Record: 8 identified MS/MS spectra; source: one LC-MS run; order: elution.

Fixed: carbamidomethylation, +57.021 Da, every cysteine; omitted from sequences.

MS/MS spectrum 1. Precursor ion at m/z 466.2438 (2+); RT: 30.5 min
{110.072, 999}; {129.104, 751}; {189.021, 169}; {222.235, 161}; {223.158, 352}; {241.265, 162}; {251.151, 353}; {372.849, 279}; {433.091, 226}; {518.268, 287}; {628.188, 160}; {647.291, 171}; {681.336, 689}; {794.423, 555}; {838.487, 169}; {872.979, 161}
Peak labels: 518.27 [y4], 681.34 [y5], 794.42 [y6], 251.15 [b2], 223.16 [a2], 110.07 [imm(H)]
First choice: HLYQNTR [98%]
Theoretical neutral mass: 930.4672 Da
Protein's organism: Homo sapiens

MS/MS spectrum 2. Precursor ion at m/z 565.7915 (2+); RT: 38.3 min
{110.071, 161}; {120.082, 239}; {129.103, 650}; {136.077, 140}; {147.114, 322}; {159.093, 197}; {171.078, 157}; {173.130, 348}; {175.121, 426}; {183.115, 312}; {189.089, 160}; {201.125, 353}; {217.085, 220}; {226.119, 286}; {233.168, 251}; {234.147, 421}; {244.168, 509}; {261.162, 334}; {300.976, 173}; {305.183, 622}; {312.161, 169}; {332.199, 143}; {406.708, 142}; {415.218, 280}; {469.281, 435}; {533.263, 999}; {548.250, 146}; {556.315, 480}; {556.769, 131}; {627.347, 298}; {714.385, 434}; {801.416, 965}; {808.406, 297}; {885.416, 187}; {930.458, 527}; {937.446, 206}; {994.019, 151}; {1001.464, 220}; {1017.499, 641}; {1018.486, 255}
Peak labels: 147.11 [y1], 244.17 [y2], 469.28 [y4], 556.32 [y5], 627.35 [y6], 714.39 [y7], 801.42 [y8], 930.46 [y9], 1017.50 [y10], 201.13 [b2], 129.10 [y1-18], 183.12 [b2-18], 312.16 [b3-18], 173.13 [a2], 189.09 [internal-SE-28], 217.09 [internal-SE], 226.12 [internal-PQ]
First choice: LSESSASPQPK [99%]
Theoretical neutral mass: 1129.5615 Da
Protein's organism: Homo sapiens

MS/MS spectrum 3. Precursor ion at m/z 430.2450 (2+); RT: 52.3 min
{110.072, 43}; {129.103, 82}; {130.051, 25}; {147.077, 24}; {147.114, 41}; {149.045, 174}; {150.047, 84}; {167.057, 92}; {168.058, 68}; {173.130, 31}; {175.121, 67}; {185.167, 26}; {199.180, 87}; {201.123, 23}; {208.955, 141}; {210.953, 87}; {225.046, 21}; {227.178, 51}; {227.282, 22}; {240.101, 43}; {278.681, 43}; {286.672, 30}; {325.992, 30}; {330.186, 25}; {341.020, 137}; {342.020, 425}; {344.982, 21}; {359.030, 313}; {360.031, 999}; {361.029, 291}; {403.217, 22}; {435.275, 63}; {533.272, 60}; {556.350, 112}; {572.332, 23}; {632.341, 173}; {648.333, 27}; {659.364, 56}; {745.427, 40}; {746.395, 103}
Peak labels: 175.12 [y1], 435.28 [y3], 572.33 [y4], 286.67 [y4(2+)], 659.36 [y5], 330.19 [y5(2+)], 746.40 [y6], 201.12 [b2], 173.13 [a2], 110.07 [imm(H)]
First choice: LSSHFIR [90%]
Theoretical neutral mass: 858.4712 Da
Protein's organism: Homo sapiens

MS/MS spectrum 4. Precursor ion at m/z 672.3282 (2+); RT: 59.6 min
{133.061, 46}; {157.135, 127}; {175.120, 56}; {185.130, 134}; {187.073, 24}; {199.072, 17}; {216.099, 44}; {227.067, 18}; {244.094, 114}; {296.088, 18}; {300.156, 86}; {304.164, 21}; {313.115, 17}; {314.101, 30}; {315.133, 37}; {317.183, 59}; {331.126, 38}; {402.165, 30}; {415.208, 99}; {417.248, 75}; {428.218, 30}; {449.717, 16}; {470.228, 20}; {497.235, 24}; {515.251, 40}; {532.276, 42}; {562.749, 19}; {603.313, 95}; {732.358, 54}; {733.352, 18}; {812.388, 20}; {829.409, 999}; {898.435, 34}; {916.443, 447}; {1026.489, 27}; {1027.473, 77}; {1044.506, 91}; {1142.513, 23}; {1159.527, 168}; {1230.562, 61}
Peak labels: 916.44 [y7], 1044.51 [y8], 1230.56 [y10], 300.16 [b3], 428.22 [b4], 898.44 [y7-18], 449.72 [y7-18(2+)], 1026.49 [y8-18], 1027.47 [y8-17], 315.13 [internal-GEQ]
First choice: IGEQDHRVDM[Oxidation]K [90%]
Theoretical neutral mass: 1342.6299 Da
Protein's organism: Homo sapiens

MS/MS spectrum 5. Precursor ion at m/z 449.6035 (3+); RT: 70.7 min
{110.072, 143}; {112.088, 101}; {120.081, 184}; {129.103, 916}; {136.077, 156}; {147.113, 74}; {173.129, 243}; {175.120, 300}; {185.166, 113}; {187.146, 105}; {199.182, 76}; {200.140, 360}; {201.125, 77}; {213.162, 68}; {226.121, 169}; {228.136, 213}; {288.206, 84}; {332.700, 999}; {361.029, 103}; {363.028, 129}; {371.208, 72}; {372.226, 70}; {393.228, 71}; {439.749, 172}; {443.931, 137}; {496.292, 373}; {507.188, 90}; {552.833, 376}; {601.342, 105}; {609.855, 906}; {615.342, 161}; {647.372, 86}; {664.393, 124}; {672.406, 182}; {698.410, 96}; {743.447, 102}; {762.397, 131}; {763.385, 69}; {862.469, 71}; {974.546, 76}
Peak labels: 175.12 [y1], 664.39 [y5], 332.70 [y5(2+)], 439.75 [y7(2+)], 496.29 [y8(2+)], 552.83 [y9(2+)], 609.86 [y10(2+)], 647.37 [y5-17], 762.40 [y6-17], 974.55 [y8-17], 601.34 [y10-17(2+)], 226.12 [b2-17], 443.93 [precursor-17(3+)], 185.17 [internal-LV-28], 200.14 [internal-NI-28], 213.16 [internal-LV], 228.14 [internal-NI], 112.09 [imm(R-17)], 136.08 [imm(Y)]
First choice: KNILVDYGLRR [99%]
Theoretical neutral mass: 1345.7830 Da
Protein's organism: Homo sapiens

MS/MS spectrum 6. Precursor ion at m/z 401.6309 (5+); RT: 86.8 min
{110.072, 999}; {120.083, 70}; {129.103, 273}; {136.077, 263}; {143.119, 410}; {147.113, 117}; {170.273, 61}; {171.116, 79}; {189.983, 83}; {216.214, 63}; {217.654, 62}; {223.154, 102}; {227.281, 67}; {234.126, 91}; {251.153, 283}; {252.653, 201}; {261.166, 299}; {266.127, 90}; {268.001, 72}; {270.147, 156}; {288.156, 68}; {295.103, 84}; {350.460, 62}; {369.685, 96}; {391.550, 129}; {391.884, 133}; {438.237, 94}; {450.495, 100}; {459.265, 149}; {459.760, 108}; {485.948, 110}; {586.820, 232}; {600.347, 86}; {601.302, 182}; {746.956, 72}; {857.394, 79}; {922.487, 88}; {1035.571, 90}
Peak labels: 147.11 [y1], 438.24 [y3], 601.30 [y4], 369.69 [y5(2+)], 922.49 [y7], 1035.57 [y8], 586.82 [y9(2+)], 391.55 [y9(3+)], 485.95 [y12(3+)], 171.12 [b2], 129.10 [y1-18], 143.12 [a2], 251.15 [internal-LH], 266.13 [internal-HQ], 110.07 [imm(H)], 136.08 [imm(Y)], 391.88 [y9(3+) M+1]
First choice: GLHQLGLIHLAIHYYQK [99%]
Theoretical neutral mass: 2003.1105 Da
Protein's organism: Homo sapiens

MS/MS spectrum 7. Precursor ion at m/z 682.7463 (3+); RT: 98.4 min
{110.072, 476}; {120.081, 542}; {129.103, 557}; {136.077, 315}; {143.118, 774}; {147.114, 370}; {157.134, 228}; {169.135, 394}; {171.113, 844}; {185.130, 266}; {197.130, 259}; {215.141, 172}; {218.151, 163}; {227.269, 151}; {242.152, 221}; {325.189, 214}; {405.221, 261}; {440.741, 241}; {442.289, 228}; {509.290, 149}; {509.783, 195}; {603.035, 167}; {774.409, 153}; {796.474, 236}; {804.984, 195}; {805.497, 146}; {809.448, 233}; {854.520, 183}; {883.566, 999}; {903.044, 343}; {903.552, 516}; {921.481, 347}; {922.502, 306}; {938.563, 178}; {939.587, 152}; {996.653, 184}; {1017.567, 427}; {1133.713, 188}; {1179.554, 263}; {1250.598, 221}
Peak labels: 147.11 [y1], 218.15 [y2], 883.57 [y8], 442.29 [y8(2+)], 996.65 [y9], 1133.71 [y10], 804.98 [y14(2+)], 854.52 [y15(2+)], 903.04 [y16(2+)], 938.56 [y17(2+)], 171.11 [b2], 242.15 [b3], 129.10 [y1-18], 796.47 [y14-17(2+)], 143.12 [a2], 169.14 [internal-PV-28], 197.13 [internal-PV], 325.19 [internal-PVQ], 110.07 [imm(H)], 136.08 [imm(Y)], 903.55 [y16(2+) M+1]
First choice: GLAPVQAYLHIPDIIKVAK [99%]
Theoretical neutral mass: 2045.2037 Da
Protein's organism: Homo sapiens
Another precursor seems to contribute: IAEEFEVELER/2 at m/z 682.34, with 185.13 [b2], 774.41 [y6], 921.48 [y7], 1179.55 [y9], 1250.60 [y10]

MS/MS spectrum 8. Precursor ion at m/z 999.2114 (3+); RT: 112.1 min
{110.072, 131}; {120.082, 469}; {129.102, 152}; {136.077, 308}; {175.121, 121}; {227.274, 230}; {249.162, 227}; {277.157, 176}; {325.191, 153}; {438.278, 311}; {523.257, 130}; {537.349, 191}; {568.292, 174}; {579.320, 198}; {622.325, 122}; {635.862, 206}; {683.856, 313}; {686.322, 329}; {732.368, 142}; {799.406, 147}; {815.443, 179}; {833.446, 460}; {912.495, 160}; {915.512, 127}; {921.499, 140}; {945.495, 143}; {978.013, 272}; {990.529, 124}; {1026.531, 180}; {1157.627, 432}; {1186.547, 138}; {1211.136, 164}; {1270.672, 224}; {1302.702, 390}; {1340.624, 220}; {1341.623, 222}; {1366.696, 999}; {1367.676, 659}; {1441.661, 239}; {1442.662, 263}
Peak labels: 523.26 [y4], 686.32 [y5], 799.41 [y6], 912.50 [y7], 1026.53 [y8], 1366.70 [y11], 683.86 [y11(2+)], 277.16 [b2], 833.45 [b7], 1157.63 [b11], 129.10 [y1-18], 622.33 [y5-64], 815.44 [b7-18], 249.16 [a2], 325.19 [internal-VPGA], 568.29 [internal-PGWNL], 120.08 [imm(F)], 136.08 [imm(Y)]
First choice: YIETLNVPGAVLVFLPGWNLIYTM[Oxidation]QK [90%]
Theoretical neutral mass: 2994.5929 Da
Protein's organism: Homo sapiens

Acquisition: The sample under study is from Homo sapiens. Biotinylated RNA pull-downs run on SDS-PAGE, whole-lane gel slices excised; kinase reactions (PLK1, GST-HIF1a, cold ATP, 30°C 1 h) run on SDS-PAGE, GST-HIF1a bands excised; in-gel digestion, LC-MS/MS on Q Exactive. Experimental condition: material: RNA pull-down eluate; treatment: bait: biotinylated sense HILPS RNA. The digestion used trypsin. Acquired on Q Exactive with HCD.